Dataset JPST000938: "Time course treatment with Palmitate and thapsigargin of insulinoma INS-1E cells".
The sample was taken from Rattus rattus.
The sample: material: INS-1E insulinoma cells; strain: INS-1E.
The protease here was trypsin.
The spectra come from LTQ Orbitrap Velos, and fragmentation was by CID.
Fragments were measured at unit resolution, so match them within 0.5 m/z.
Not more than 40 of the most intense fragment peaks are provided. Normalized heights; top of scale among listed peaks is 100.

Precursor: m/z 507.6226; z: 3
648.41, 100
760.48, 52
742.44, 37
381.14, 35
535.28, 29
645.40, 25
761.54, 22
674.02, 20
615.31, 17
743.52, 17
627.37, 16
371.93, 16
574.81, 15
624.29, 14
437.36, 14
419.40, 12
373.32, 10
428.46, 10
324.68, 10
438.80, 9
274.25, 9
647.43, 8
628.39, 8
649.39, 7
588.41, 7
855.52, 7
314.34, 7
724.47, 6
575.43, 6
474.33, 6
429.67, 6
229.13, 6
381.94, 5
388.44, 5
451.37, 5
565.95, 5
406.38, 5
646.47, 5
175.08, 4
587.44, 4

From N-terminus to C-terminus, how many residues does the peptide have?
Peptide length = 11 residues.

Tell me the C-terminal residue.
R, that is, arginine.

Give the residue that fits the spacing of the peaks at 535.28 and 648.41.
Peak-to-peak difference 113.13; matches leucine or isoleucine (L/I), residue mass 113.08.

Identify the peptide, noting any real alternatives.
#1 (itraq8)-TELIDGNTVVR [confident]

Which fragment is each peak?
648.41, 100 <b3>
760.48, 52 <y7>
742.44, 37 <n/a>
381.14, 35 <y7(2+)>
535.28, 29 <b2>
645.40, 25 <y6>
761.54, 22 <n/a>
674.02, 20 <b10(2+)>
615.31, 17 <b9-H2O(2+)>
743.52, 17 <n/a>
627.37, 16 <y6-H2O>
371.93, 16 <y7-H2O(2+)>
574.81, 15 <b8(2+)>
624.29, 14 <b9(2+)>
437.36, 14 <y8(2+)>
419.40, 12 <n/a>
373.32, 10 <y3>
428.46, 10 <y8-H2O(2+)>
324.68, 10 <n/a>
438.80, 9 <b5(2+)>
274.25, 9 <y2>
647.43, 8 <n/a>
628.39, 8 <n/a>
649.39, 7 <b3 13C>
588.41, 7 <y5>
855.52, 7 <y8-H2O>
314.34, 7 <y6-H2O(2+)>
724.47, 6 <n/a>
575.43, 6 <n/a>
474.33, 6 <y4>
429.67, 6 <n/a>
229.13, 6 <n/a>
381.94, 5 <n/a>
388.44, 5 <n/a>
451.37, 5 <n/a>
565.95, 5 <b8-H2O(2+)>
406.38, 5 <b1>
646.47, 5 <y6 13C>
175.08, 4 <y1>
587.44, 4 <n/a>

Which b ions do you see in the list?
b1, b2, b3, b5, b8, b9 and b10.

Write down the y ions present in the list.
y1, y2, y3, y4, y5, y6, y7 and y8.

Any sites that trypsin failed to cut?
The peptide contains none.

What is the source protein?
Epithelial splicing regulatory protein 1 (Esrp1, B2RYD2, Rattus norvegicus), residues 218 to 228.